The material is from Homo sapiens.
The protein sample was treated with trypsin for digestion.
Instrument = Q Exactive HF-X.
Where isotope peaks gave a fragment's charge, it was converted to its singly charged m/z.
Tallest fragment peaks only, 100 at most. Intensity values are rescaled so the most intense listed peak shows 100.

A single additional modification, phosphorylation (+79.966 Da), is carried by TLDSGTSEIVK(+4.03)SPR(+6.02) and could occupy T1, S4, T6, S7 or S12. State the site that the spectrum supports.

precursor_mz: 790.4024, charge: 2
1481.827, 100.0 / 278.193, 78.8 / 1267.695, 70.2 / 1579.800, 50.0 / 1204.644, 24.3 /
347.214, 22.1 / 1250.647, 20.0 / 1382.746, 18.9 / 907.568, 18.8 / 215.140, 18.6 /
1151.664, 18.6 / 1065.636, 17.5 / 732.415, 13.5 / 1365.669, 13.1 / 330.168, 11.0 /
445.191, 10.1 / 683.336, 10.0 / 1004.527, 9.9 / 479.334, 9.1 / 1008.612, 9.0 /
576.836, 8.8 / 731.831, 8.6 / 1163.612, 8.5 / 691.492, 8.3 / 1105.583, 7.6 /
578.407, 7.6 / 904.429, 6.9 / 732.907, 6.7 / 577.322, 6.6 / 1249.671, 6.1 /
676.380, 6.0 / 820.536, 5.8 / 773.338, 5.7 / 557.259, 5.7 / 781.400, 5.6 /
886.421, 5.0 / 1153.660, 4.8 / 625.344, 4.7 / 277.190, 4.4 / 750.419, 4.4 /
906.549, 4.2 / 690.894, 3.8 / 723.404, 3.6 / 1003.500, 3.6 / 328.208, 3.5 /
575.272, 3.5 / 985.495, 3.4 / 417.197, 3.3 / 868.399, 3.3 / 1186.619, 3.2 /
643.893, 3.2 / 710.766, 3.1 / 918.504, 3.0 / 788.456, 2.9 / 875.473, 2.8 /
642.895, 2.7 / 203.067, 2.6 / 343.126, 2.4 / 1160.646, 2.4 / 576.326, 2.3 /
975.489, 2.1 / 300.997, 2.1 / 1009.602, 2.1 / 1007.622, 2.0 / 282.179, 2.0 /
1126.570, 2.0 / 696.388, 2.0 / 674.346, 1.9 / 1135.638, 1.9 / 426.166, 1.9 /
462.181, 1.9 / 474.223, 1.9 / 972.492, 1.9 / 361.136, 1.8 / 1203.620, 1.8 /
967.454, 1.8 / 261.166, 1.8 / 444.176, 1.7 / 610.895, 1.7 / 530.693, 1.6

The modified residue is S12: TLDSGTSEIVK(+4.03)S(+79.97)PR(+6.02). Evidence: y3+ at 445.191, y4+ at 577.322 and b9+ at 904.429. Fits S12. Does not fit S7. Checked against y3+ at 445.191, y4+ at 577.322 and b9+ at 904.429: S12 fits, no fit for T6. The ion evidence from y3+ at 445.191, b9+ at 904.429 and y10+ at 1163.612 matches a modified S12 and not a modification on S4.

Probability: 99%
Peak annotations:
203.067	int DS
215.140	b2+
261.166	y2-NH3+
278.193	y2+
330.168	b3+
347.214	y3-H3PO4+
361.136	int DSGT
417.197	b4+
445.191	y3+
474.223	b5+
479.334	y4-H3PO4+
557.259	b6-H2O+
575.272	b6+
576.836	y11-H3PO4++
577.322	y4+
578.407	y5-H3PO4+
676.380	y5+
683.336	y12++
690.894	y13-H3PO4++
691.492	y6-H3PO4+
773.338	b8-H2O+
781.400	parent-H2O++
820.536	y7-H3PO4+
886.421	b9-H2O+
904.429	b9+
907.568	y8-H3PO4+
918.504	y7+
985.495	b10-H2O+
1003.500	b10+
1008.612	y9-H3PO4+
1065.636	y10-H3PO4+
1163.612	y10+
1204.644	b12-H3PO4+
1250.647	y11+
1267.695	y12-H3PO4+
1365.669	y12+
1579.800	parent+